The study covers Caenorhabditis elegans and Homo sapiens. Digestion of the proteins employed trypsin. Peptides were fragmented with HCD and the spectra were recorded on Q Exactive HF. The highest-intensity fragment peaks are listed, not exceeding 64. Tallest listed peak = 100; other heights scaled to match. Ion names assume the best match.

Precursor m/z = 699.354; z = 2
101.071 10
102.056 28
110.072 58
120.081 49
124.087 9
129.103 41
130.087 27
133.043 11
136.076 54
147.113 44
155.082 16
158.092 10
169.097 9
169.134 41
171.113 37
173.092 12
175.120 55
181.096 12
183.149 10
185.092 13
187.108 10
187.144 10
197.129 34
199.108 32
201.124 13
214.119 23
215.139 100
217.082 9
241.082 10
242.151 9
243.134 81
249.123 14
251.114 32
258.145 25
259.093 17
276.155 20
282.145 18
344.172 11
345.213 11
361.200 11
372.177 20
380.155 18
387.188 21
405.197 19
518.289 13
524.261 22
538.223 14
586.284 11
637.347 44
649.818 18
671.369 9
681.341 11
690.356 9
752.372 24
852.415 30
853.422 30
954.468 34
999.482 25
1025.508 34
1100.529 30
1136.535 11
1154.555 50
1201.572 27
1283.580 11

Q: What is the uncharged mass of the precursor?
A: Result 1396.693 Da; calc: (m/z − 1.00728) × 2.

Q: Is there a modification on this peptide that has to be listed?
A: No, there is none to report.

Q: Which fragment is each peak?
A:
  102.056 immonium E
  120.081 immonium F
  129.103 y1-H2O
  130.087 y1-NH3
  136.076 immonium Y
  147.113 y1
  169.134 a2
  197.129 b2
  258.145 y2-H2O
  276.155 y2
  372.177 internal IEE
  387.188 y3-H2O
  405.197 y3
  518.289 y4
  649.818 y11++
  681.341 y5
  690.356 precursor-H2O++
  852.415 y7
  853.422 y7 M+1
  999.482 y8
  1100.529 y9
  1201.572 y10

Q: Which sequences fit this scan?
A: VPTTFGNYIEEK
Match confidence: 99%